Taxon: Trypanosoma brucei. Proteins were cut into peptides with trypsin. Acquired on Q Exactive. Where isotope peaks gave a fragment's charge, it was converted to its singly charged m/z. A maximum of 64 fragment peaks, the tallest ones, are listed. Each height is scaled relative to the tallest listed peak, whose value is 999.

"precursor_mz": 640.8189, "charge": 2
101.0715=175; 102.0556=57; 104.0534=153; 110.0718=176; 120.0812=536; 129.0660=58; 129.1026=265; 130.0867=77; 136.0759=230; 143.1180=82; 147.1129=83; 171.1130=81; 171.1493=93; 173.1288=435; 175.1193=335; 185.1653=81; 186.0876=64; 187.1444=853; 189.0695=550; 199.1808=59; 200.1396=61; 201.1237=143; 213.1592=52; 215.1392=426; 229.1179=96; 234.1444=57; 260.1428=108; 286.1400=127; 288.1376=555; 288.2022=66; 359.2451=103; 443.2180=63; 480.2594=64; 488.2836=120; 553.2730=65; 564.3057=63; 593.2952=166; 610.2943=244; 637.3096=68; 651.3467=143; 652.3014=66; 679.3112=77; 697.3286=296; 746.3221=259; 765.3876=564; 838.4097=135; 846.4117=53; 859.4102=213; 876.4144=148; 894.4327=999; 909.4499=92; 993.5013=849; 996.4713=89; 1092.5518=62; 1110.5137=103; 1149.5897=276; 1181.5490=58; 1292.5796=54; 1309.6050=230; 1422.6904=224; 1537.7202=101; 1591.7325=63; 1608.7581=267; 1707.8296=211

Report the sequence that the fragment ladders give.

The precursor appears at m/z 640.8189 with charge 2+; its neutral mass is 1279.623 Da.

y-ion ladder, read starting at the C-terminus, from H2O plus a proton (19.018):
y1 175.1193: +156.1015 = R
y2 288.2022: +113.0829 = L/I
y4 488.2836: +200.0814 = a gap consistent with A + E
y5 651.3467: +163.0631 = Y
y6 765.3876: +114.0409 = N
y7 894.4327: +129.0451 = E
y8 993.5013: +99.0686 = V
y 1149.5897: +156.0884 = a gap consistent with R, or G + V
Last y ion to MH+: 131.04 = M

Stepping through the b ions from the N-terminus, beginning from a proton (1.007):
b2 189.0695: +188.0622 = a gap consistent with G + M, or S + T
b3 288.1376: +99.0681 = V

Given the precursor mass, the b ion at 189.0695 and the y ion at 1149.5897 break bonds that are 57.02 apart: G

What the steps support is MGVVENY[gap 200.0814]LR; they leave the rest open. I and L are not distinguished.

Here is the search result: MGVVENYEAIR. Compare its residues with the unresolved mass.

The gap of 200.0814 is EA, calculated 200.080.
The whole peptide comes to 1279.623 Da, against 1279.623 measured.

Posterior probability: 99%
Assignments: {"102.06": "immonium E", "104.05": "immonium M", "136.08": "immonium Y", "175.12": "y1", "189.07": "b2", "201.12": "int(VE-CO)", "229.12": "int(VE)", "260.14": "a3", "288.14": "b3", "288.20": "y2", "488.28": "y4", "651.35": "y5", "765.39": "y6", "876.41": "y7-H2O", "894.43": "y7", "993.50": "y8", "1149.59": "y10"}